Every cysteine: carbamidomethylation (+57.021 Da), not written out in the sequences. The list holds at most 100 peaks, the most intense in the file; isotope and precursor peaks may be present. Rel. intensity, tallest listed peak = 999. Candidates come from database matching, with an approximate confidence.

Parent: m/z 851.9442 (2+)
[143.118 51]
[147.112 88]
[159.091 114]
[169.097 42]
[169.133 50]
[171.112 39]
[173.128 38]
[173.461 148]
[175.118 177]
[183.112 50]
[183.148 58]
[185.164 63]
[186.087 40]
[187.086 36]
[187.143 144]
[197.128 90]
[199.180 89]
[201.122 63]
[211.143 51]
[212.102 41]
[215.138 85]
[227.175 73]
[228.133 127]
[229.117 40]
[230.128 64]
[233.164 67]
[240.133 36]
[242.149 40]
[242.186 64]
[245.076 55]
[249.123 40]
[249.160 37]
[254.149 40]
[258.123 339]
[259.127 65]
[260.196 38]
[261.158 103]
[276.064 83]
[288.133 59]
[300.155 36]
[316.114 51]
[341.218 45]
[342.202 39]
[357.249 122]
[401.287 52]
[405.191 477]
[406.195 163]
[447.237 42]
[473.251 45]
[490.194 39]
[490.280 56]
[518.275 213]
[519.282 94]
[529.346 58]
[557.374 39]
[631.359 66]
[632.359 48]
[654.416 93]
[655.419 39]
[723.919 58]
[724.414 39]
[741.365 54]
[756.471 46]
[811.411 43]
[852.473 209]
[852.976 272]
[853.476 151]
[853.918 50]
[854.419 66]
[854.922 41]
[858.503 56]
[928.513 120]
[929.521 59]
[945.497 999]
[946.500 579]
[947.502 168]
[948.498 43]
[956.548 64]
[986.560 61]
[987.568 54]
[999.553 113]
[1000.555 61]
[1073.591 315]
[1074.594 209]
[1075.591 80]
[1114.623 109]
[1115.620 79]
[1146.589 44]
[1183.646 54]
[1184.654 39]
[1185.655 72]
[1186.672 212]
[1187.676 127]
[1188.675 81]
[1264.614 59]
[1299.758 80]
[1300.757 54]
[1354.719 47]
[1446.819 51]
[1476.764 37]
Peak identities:
147.112,y(1)+ +K
260.196,y(2)+ +I
357.249,y(3)+ +P
654.416,y(6)+ +PSL
858.503,y(8)+ +GF
986.560,y(10)+ +GA
1114.623,y(12)+ +GA
215.138,b(2)+ +TL
490.194,b(4)+ +CD
242.186,y(2)-H2O+
197.128,b(2)-H2O+
187.143,a(2)+
655.419,y(6)+ M+1
987.568,y(10)+ M+1
1115.620,y(12)+ M+1
Interpretation: TLCDVGAGAGFPSLPIK
Match probability: 45%
Competing matches: TLCDVGAGAGFPSIPLK [45%]
Mass alone cannot separate the I and L versions.
Neutral mass: 1701.874 Da

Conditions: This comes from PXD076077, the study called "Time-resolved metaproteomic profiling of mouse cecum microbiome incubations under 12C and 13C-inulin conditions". Proteins were cut into peptides with trypsin. The instrument was Orbitrap Fusion, and the fragmentation method was HCD.